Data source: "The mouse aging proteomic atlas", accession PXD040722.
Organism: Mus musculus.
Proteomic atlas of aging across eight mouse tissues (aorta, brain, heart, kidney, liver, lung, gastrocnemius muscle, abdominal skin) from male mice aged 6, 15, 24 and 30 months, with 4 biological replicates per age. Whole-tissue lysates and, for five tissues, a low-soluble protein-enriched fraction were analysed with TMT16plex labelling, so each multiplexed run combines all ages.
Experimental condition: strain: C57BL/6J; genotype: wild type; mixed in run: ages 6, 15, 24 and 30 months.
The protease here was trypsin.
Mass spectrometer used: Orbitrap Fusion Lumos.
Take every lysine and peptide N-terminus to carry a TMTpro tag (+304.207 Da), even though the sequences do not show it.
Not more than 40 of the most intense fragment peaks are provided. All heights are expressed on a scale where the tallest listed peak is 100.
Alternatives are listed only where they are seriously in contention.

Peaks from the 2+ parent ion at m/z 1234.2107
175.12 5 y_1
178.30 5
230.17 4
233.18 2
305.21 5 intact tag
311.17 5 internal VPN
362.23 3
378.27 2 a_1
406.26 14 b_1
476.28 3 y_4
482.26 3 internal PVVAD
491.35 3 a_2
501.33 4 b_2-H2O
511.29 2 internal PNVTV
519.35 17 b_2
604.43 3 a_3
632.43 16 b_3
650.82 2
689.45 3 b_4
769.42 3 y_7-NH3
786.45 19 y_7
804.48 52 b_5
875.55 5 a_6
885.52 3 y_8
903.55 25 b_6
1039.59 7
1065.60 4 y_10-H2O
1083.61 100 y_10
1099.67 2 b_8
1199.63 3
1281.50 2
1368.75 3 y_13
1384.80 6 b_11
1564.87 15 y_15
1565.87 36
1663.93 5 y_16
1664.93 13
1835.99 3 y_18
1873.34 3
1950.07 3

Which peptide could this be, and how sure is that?
- TLLGDVPVVADPTVPNVTVTR 99%

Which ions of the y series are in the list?
y1, y4, y7, y8, y10, y13, y15, y16 and y18.

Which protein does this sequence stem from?
Rho GDP-dissociation inhibitor 2 (Arhgdib, Q61599), residues 50 to 70.

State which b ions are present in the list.
b1, b2, b3, b4, b5, b6, b8 and b11.

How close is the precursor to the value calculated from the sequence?
Referenced to the computed m/z of 1234.2082, the error is +2.0 ppm.